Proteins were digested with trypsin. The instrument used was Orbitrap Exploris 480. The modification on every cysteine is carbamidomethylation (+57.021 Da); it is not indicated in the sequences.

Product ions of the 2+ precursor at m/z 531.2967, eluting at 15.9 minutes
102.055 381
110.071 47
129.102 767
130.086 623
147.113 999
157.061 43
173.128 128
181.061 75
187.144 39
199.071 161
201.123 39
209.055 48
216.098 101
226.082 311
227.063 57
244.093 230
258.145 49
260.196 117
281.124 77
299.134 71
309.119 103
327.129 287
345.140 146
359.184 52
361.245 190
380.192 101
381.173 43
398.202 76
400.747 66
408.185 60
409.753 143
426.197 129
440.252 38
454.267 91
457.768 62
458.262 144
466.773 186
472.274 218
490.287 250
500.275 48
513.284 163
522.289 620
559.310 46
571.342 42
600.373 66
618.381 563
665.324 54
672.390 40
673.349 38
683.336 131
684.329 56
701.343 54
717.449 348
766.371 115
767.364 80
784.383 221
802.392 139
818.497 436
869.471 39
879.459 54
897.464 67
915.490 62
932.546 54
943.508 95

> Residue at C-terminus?
Lysine [K].

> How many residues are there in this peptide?
Residue count: 9.

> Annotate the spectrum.
a1 (102.055), y1-H2O (129.102), y1-NH3 (130.086), y1 (147.113), int(TV-CO) (173.128), int(TV) (201.123), a2 (216.098), b2-H2O (226.082), b2-NH3 (227.063), b2 (244.093), int(KE) (258.145), y2 (260.196), b3-H2O (327.129), b3 (345.140), y3 (361.245), y7-H2O++ (400.747), y7++ (409.753), b4-H2O (426.197), y8-H2O++ (457.768), y8-NH3++ (458.262), y8++ (466.773), y4-H2O (472.274), y4 (490.287), parent-H2O++ (522.289), y5-H2O (600.373), y5 (618.381), a6 (673.349), b6-H2O (683.336), b6 (701.343), y6 (717.449), b7-H2O (784.383), b7 (802.392), y7 (818.497), b8-H2O (897.464), y8 (932.546)

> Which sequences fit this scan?
ENTVKETIK (confident)